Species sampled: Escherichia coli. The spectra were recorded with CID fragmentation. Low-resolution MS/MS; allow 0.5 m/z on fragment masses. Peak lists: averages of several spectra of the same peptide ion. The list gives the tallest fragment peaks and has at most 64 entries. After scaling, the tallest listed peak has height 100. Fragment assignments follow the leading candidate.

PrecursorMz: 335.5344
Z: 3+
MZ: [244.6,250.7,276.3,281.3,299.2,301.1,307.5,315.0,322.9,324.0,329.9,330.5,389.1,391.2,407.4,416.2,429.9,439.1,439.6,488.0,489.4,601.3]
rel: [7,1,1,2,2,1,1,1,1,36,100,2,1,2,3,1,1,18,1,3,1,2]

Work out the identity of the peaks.
ion	m/z
y4	488.0
y4²⁺	244.6
y7²⁺ +FKL	439.1
precursor-H2O³⁺	329.9

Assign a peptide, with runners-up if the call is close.
KFKLPTDR 0.99

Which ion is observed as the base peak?
What appears at m/z 329.9 is precursor-H2O³⁺, namely the whole peptide after loss of water.

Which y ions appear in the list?
y4 and y7.